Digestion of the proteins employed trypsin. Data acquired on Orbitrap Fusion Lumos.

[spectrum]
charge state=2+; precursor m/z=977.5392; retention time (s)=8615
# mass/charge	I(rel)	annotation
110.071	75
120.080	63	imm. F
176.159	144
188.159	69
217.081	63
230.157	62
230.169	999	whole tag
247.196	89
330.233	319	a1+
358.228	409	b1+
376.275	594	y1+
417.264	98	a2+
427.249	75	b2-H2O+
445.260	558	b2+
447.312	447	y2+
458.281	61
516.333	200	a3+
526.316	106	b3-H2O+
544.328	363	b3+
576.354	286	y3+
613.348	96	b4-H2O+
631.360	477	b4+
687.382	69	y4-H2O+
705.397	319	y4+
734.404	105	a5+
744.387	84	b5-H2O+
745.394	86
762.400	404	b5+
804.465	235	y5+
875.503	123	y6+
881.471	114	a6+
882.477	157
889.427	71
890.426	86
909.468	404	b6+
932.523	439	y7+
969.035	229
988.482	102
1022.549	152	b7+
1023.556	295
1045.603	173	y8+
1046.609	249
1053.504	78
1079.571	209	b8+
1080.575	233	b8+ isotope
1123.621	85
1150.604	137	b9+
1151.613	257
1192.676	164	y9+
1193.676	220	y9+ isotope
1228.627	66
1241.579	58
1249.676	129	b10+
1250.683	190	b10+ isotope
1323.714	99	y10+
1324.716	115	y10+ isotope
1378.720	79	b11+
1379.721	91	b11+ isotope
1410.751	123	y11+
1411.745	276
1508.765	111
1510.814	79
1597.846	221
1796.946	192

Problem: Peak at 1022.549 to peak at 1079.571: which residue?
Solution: Here the gap is 57.022, a match for glycine (G) with its residue mass of 57.021.

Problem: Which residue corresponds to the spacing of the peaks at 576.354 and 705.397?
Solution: The spacing of 129.043 matches glutamate (E), whose residue mass is 129.043.

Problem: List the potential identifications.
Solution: [TMT6plex]-QSVSMFLGAVEEAK[TMT6plex]
Reliability: 99%
Other candidates: none